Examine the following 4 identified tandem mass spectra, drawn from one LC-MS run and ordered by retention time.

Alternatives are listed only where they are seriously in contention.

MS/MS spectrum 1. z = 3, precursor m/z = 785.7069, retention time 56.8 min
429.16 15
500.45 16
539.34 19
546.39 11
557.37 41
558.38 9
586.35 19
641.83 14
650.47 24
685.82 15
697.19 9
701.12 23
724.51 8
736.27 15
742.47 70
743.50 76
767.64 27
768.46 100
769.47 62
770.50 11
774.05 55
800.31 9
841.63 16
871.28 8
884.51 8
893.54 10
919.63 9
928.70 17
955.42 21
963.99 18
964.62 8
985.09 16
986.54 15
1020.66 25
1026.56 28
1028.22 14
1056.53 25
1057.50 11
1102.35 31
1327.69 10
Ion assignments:
1102.35 → b21(2+)
1020.66 → b20(2+)
1056.53 → y10 or b10
650.47 → y12(2+) or b12(2+)
701.12 → b13(2+)
955.42 → y9
586.35 → b11(2+)
963.99 → b19(2+)
928.70 → b18(2+)
500.45 → y4
841.63 → y8 or y16-18(2+)
685.82 → y13(2+)
429.16 → y3
736.27 → y14(2+)
1028.22 → y19(2+)
919.63 → b18-18(2+)
Candidate: EGNPEEDITADQTNAQAAALYK(+6.02) - 90%
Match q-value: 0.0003
Source protein: Macrophage-capping protein (Capg, Q99LB4)

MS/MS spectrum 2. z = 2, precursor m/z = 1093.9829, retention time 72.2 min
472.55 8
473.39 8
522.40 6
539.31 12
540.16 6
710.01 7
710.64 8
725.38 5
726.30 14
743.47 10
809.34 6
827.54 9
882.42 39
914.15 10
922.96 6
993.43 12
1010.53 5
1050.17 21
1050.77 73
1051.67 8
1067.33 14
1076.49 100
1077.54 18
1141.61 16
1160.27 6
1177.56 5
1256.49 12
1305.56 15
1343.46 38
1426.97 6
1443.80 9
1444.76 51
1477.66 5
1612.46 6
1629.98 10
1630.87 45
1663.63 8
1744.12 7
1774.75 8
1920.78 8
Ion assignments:
1444.76 → y13
1630.87 → y14
882.42 → y8
1343.46 → y12
1141.61 → y10
1305.56 → b11
726.30 → b6-17
993.43 → y9-17
1256.49 → y11
539.31 → b5-18
743.47 → b6
914.15 → y16-18(2+)
827.54 → b7-17
1663.63 → b15
710.64 → y6
1774.75 → b16-18
1920.78 → b17
922.96 → y16(2+)
1477.66 → b13
1010.53 → y9
725.38 → b6-18
1177.56 → b10
Candidate: DNLTLWTSDMQGDGEEQNK(+6.02) - 99%
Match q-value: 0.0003
Source protein: 14-3-3 protein epsilon (Ywhae, P62259)

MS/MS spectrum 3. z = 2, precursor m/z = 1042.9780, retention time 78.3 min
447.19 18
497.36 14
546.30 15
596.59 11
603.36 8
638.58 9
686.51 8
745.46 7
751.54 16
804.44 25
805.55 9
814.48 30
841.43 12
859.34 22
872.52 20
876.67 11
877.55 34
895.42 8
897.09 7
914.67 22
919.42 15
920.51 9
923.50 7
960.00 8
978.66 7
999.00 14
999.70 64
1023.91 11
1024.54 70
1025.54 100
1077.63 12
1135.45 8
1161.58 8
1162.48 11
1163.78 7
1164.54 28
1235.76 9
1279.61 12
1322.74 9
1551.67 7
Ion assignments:
1164.54 → y9
914.67 → y7
751.54 → y6
1077.63 → y8
1235.76 → y10
638.58 → y5
1322.74 → y11
978.66 → y16(2+)
745.46 → b6-18
1551.67 → y13
897.09 → y15(2+)
Candidate: EYQLNDSASYYLNDLDR(+6.02) - 90%
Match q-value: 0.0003
Source protein: Guanine nucleotide-binding protein G(i) subunit alpha-3 (Gnai3, Q9DC51)

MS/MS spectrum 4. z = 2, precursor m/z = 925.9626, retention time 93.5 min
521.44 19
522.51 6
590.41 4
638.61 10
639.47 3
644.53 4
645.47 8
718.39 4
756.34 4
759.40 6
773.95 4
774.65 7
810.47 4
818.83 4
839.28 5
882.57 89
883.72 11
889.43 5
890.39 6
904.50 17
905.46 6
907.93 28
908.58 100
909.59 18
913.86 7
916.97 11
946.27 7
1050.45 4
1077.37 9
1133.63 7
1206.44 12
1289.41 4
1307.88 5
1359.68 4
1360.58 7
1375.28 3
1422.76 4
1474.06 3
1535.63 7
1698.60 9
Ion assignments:
1206.44 → b10
916.97 → precursor-18(2+)
1077.37 → b9
1698.60 → b14
645.47 → y5
1535.63 → b13
1360.58 → y11
946.27 → b8
1133.63 → y9
590.41 → b5
718.39 → b6
756.34 → y6-18
1289.41 → b11-18
1422.76 → b12
818.83 → y13(2+)
Candidate: DVYIVQDLMETDLYK(+6.02) - 99%
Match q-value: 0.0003

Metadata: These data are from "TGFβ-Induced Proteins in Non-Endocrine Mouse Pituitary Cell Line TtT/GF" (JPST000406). The sample is from Mus musculus. Sample conditions: strain: TtT/GF; material: cultured cells; silac mix: vehicle (light) and SB431542 TGFβ receptor I inhibitor (heavy); fraction: fraction 1. Digestion protease: trypsin. For these measurements the instrument was LTQ Orbitrap. Expect fragment mass errors of up to 0.5 m/z.